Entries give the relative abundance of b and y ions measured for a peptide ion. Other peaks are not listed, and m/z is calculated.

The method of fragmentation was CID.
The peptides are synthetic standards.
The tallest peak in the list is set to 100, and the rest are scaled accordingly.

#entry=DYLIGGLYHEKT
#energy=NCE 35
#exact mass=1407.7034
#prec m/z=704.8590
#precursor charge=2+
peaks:
248.1605: 2% <y2>
279.0975: 33% <b2>
377.2031: 4% <y3>
392.1816: 44% <b3>
424.2191: 1% <y7++>
452.7298: 2% <y8++>
505.2657: 9% <b4>
509.2718: 5% <y9++>
514.2620: 11% <y4>
562.2871: 4% <b5>
565.8138: 21% <y10++>
581.2824: 1% <b10++>
619.3086: 4% <b6>
645.3299: 9% <b11++>
647.3455: 18% <y11++>
677.3253: 12% <y5>
732.3926: 5% <b7>
790.4094: 4% <y6>
847.4308: 18% <y7>
895.4560: 5% <b8>
904.4523: 100% <y8>
1017.5364: 39% <y9>
1032.5149: 11% <b9>
1130.6205: 6% <y10>
1161.5575: 10% <b10>
1289.6525: 1% <b11>
1293.6837: 1% <y11>

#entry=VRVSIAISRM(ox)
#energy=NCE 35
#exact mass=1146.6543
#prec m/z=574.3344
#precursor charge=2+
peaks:
166.0532: 10% <y1>
256.1768: 13% <b2>
278.1843: 8% <b5++>
297.1574: 1% <y5++>
322.1544: 2% <y2>
353.6995: 3% <y6++>
355.2452: 6% <b3>
370.2449: 2% <b7++>
397.2155: 3% <y7++>
409.1864: 27% <y3>
413.7609: 2% <b8++>
442.2773: 8% <b4>
491.8115: 100% <b9++>
522.2704: 6% <y4>
524.8002: 8% <y9++>
555.3613: 16% <b5>
593.3076: 12% <y5>
626.3984: 13% <b6>
706.3916: 8% <y6>
739.4825: 79% <b7>
793.4236: 12% <y7>
826.5145: 11% <b8>
892.4921: 22% <y8>
982.6156: 35% <b9>

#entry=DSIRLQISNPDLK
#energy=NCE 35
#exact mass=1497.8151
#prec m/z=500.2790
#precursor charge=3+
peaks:
147.1128: 3% <y1>
188.1155: 1% <y3++>
203.0663: 19% <b2>
236.6293: 6% <b4++>
236.6419: 6% <y4++>
260.1969: 29% <y2>
293.1714: 4% <b5++>
293.6634: 5% <y5++>
316.1503: 7% <b3>
337.1794: 14% <y6++>
357.2007: 37% <b6++>
375.2238: 2% <y3>
393.7214: 14% <y7++>
413.7427: 33% <b7++>
457.2587: 58% <b8++>
457.7507: 58% <y8++>
472.2514: 75% <b4>
472.2766: 75% <y4>
514.2802: 12% <b9++>
514.2928: 12% <y9++>
585.3355: 19% <b5>
586.3195: 57% <y5>
592.3433: 100% <y10++>
673.3515: 85% <y6>
676.8621: 8% <b12++>
692.4014: 6% <y12++>
713.3940: 32% <b6>
786.4356: 37% <y7>
826.4781: 11% <b7>
913.5101: 2% <b8>
914.4942: 3% <y8>
1027.5531: 3% <b9>
1027.5782: 3% <y9>
1239.6328: 1% <b11>

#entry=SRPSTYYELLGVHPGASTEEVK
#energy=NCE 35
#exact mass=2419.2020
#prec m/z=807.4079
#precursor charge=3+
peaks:
244.1404: 1% <b2>
246.1812: 3% <y2>
265.1401: 1% <b5++>
303.1607: 1% <y5++>
341.1932: 1% <b3>
346.6718: 1% <b6++>
346.6767: 1% <y6++>
375.2238: 2% <y3>
382.1953: 1% <y7++>
428.2034: 1% <b7++>
428.2252: 1% <b4>
459.2324: 5% <y9++>
492.7247: 6% <b8++>
504.2664: 1% <y4>
527.7618: 6% <y10++>
529.2729: 1% <b5>
549.2667: 10% <b9++>
605.8068: 9% <y12++>
605.8088: 9% <b10++>
634.3195: 13% <b11++>
662.3488: 5% <y13++>
683.8537: 4% <b12++>
692.3362: 5% <b6>
692.3461: 5% <y6>
763.3832: 3% <y7>
783.4121: 10% <y15++>
800.9095: 1% <b14++>
820.4047: 10% <y8>
855.3995: 2% <b7>
908.4548: 6% <b17++>
917.4575: 100% <y9>
984.4421: 13% <b8>
996.9993: 1% <y18++>
1040.5153: 1% <y19++>
1054.5164: 18% <y10>
1089.0416: 42% <y20++>
1097.5262: 12% <b9>
1153.5848: 3% <y11>
1167.0923: 1% <y21++>
1210.6062: 20% <y12>
1210.6102: 20% <b10>
1267.6317: 12% <b11>
1323.6903: 2% <y13>
1366.7002: 37% <b12>
1436.7744: 1% <y14>
1503.7590: 8% <b13>
1565.8170: 1% <y15>
1600.8118: 1% <b14>
1728.8704: 1% <b16>
1728.8802: 1% <y16>

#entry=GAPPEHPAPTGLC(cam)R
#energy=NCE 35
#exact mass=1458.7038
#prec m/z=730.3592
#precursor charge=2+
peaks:
226.1186: 1% <b3>
323.1714: 1% <b4>
335.1496: 1% <y2>
448.2337: 1% <y3>
452.2140: 1% <b5>
478.2352: 1% <b10++>
504.7558: 2% <y9++>
505.2551: 2% <y4>
563.2880: 1% <b12++>
569.2771: 1% <y10++>
589.2729: 10% <b6>
606.3028: 1% <y5>
617.8035: 1% <y11++>
643.3033: 1% <b13++>
666.3299: 100% <y12++>
686.3256: 1% <b7>
701.8484: 2% <y13++>
703.3556: 4% <y6>
757.3628: 2% <b8>
774.3927: 1% <y7>
854.4155: 1% <b9>
871.4454: 18% <y8>
955.4632: 1% <b10>
1008.5043: 3% <y9>
1012.4847: 1% <b11>
1125.5687: 1% <b12>
1137.5470: 1% <y10>
1234.5997: 3% <y11>
1285.5994: 1% <b13>
1331.6525: 1% <y12>

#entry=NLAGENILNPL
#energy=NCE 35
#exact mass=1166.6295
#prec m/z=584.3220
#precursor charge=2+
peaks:
228.1343: 4% <b2>
229.1547: 82% <y2>
299.1714: 7% <b3>
343.1976: 39% <y3>
356.1928: 1% <b4>
456.2816: 9% <y4>
485.2354: 24% <b5>
569.3657: 23% <y5>
683.4086: 23% <y6>
712.3624: 13% <b7>
812.4512: 2% <y7>
825.4465: 38% <b8>
869.4727: 8% <y8>
939.4894: 100% <b9>
940.5098: 42% <y9>
1036.5422: 12% <b10>
1053.5939: 2% <y10>

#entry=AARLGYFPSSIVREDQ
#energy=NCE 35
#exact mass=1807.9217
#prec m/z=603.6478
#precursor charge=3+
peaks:
235.1477: 1% <b5++>
262.1034: 2% <y2>
299.1826: 1% <b3>
316.6794: 1% <b6++>
323.6614: 1% <y5++>
380.2034: 2% <y6++>
390.2136: 28% <b7++>
391.1460: 4% <y3>
412.2667: 1% <b4>
423.7194: 4% <y7++>
438.7400: 26% <b8++>
467.2354: 1% <y8++>
469.2881: 1% <b5>
482.2560: 24% <b9++>
515.7618: 77% <y9++>
525.7720: 26% <b10++>
547.2471: 28% <y4>
582.3140: 99% <b11++>
589.2960: 19% <y10++>
631.8482: 31% <b12++>
632.3515: 44% <b6>
646.3155: 72% <y5>
699.3384: 1% <y12++>
709.8988: 36% <b13++>
759.3995: 14% <y6>
774.4201: 26% <b14++>
779.4199: 100% <b7>
831.9335: 92% <b15++>
833.9310: 4% <y14++>
846.4316: 11% <y7>
869.4496: 1% <y15++>
933.4636: 7% <y8>
963.5047: 7% <b9>
1030.5164: 7% <y9>
1050.5367: 4% <b10>
1163.6207: 1% <b11>
1177.5848: 1% <y10>

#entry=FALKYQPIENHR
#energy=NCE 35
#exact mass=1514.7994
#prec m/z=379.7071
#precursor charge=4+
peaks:
156.5926: 1% <y2++>
175.1190: 1% <y1>
213.6140: 3% <y3++>
219.1128: 11% <b2>
223.4540: 1% <y5+++>
230.6496: 1% <b4++>
255.8049: 1% <y6+++>
278.1353: 1% <y4++>
298.4911: 1% <y7+++>
312.1779: 1% <y2>
312.1812: 1% <b5++>
332.1969: 1% <b3>
383.2037: 2% <y6++>
395.5439: 4% <y9+++>
424.7369: 1% <b7++>
426.2208: 2% <y3>
433.2386: 100% <y10+++>
447.2330: 1% <y7++>
447.9032: 1% <b11+++>
456.9176: 53% <y11+++>
481.2789: 1% <b8++>
528.7647: 8% <y8++>
545.8002: 1% <b9++>
555.2634: 7% <y4>
592.8122: 4% <y9++>
623.3552: 1% <b5>
649.3542: 1% <y10++>
668.3475: 1% <y5>
671.3511: 1% <b11++>
751.4138: 1% <b6>
765.4002: 2% <y6>
848.4665: 1% <b7>
893.4588: 1% <y7>
961.5505: 1% <b8>
1090.5931: 1% <b9>

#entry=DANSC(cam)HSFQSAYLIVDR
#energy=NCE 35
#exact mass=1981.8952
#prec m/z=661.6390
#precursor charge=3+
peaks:
187.0713: 1% <b2>
195.1108: 1% <y3++>
290.1459: 7% <y2>
301.1143: 1% <b3>
308.1949: 2% <y5++>
343.1216: 1% <b6++>
388.1463: 1% <b4>
389.2143: 39% <y3>
389.7265: 39% <y6++>
425.2451: 3% <y7++>
460.1718: 4% <b8++>
468.7611: 5% <y8++>
502.2984: 66% <y4>
524.2010: 17% <b9++>
532.7904: 7% <y9++>
548.1769: 8% <b5>
567.7171: 9% <b10++>
603.2357: 44% <b11++>
606.3246: 7% <y10++>
615.3824: 50% <y5>
649.8406: 18% <y11++>
684.7673: 42% <b12++>
685.2358: 44% <b6>
718.3701: 5% <y12++>
741.3093: 100% <b13++>
772.2679: 5% <b7>
778.4457: 70% <y6>
797.8514: 71% <b14++>
798.3854: 71% <y13++>
841.9014: 7% <y14++>
847.3856: 35% <b15++>
849.4828: 12% <y7>
898.9229: 9% <y15++>
904.8990: 8% <b16++>
919.3363: 6% <b8>
934.4414: 2% <y16++>
936.5149: 12% <y8>
1047.3949: 3% <b9>
1064.5735: 1% <y9>
1134.4269: 1% <b10>
1205.4640: 6% <b11>
1211.6418: 1% <y10>
1298.6740: 1% <y11>
1368.5273: 1% <b12>
1435.7328: 1% <y12>
1481.6115: 1% <b13>
1594.6954: 1% <b14>
1595.7634: 1% <y13>

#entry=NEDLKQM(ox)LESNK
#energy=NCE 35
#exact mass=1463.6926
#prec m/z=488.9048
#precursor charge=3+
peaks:
147.1128: 1% <y1>
174.5975: 1% <y3++>
239.1188: 1% <y4++>
244.0928: 10% <b2>
261.1557: 1% <y2>
295.6609: 1% <y5++>
348.1878: 3% <y3>
359.1198: 2% <b3>
364.6823: 1% <b6++>
369.1786: 1% <y6++>
433.2078: 2% <y7++>
438.2000: 3% <b7++>
472.2038: 4% <b4>
477.2303: 49% <y4>
494.7420: 1% <b8++>
497.2553: 5% <y8++>
553.7974: 10% <y9++>
559.2634: 1% <b9++>
590.3144: 5% <y5>
600.2988: 1% <b5>
602.7794: 5% <b10++>
611.3108: 100% <y10++>
659.8008: 1% <b11++>
675.8321: 7% <y11++>
728.3574: 1% <b6>
737.3498: 1% <y6>
865.4084: 1% <y7>
875.3928: 1% <b7>
988.4768: 1% <b8>
993.5034: 1% <y8>
1106.5874: 1% <y9>
1117.5194: 1% <b9>

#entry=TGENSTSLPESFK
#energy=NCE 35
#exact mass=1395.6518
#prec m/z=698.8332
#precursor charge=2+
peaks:
288.1190: 4% <b3>
294.1812: 2% <y2>
381.2133: 7% <y3>
402.1619: 6% <b4>
404.2160: 1% <y7++>
489.1940: 4% <b5>
498.2558: 1% <y9++>
510.2558: 3% <y4>
555.2773: 6% <y10++>
590.2416: 5% <b6>
607.3086: 100% <y5>
619.7986: 4% <y11++>
648.3093: 3% <y12++>
677.2737: 3% <b7>
720.3926: 21% <y6>
790.3577: 14% <b8>
807.4247: 33% <y7>
887.4105: 1% <b9>
908.4724: 34% <y8>
995.5044: 17% <y9>
1016.4531: 3% <b10>
1103.4851: 2% <b11>
1109.5474: 15% <y10>
1238.5900: 1% <y11>
1250.5536: 3% <b12>
1295.6113: 1% <y12>

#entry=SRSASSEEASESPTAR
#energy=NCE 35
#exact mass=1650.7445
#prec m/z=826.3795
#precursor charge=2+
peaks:
244.1404: 2% <b2>
246.1561: 2% <y2>
402.2096: 1% <b4>
444.2565: 12% <y4>
489.2416: 3% <b5>
531.2885: 100% <y5>
576.2736: 4% <b6>
604.7549: 3% <b12++>
653.2813: 1% <b13++>
660.3311: 6% <y6>
661.2969: 1% <y13++>
703.8051: 5% <b14++>
705.3162: 21% <b7>
739.3237: 3% <b15++>
747.3632: 25% <y7>
782.8635: 8% <y15++>
818.4003: 49% <y8>
834.3588: 24% <b8>
905.3959: 10% <b9>
947.4429: 49% <y9>
992.4279: 11% <b10>
1076.4855: 10% <y10>
1121.4706: 91% <b11>
1163.5175: 13% <y11>
1208.5026: 27% <b12>
1250.5496: 18% <y12>
1321.5867: 7% <y13>
1406.6030: 6% <b14>
1408.6187: 26% <y14>
1477.6401: 23% <b15>

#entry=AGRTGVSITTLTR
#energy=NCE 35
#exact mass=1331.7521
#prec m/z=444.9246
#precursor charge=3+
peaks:
129.0659: 3% <b2>
143.0871: 7% <b3++>
175.1190: 6% <y1>
193.6110: 1% <b4++>
195.1290: 1% <y3++>
222.1217: 1% <b5++>
245.6528: 8% <y4++>
271.6559: 5% <b6++>
276.1666: 27% <y2>
285.1670: 2% <b3>
296.1767: 30% <y5++>
315.1719: 6% <b7++>
352.7187: 14% <y6++>
371.7140: 62% <b8++>
386.2146: 2% <b4>
389.2507: 48% <y3>
396.2347: 13% <y7++>
422.2378: 93% <b9++>
445.7689: 1% <y8++>
472.7616: 19% <b10++>
474.2797: 1% <y9++>
490.2984: 75% <y4>
524.8035: 3% <y10++>
529.3036: 24% <b11++>
542.3045: 17% <b6>
579.8275: 8% <b12++>
591.3461: 100% <y5>
602.8541: 2% <y11++>
629.3365: 19% <b7>
631.3647: 1% <y12++>
704.4301: 5% <y6>
742.4206: 30% <b8>
791.4622: 27% <y7>
843.4683: 4% <b9>
944.5160: 1% <b10>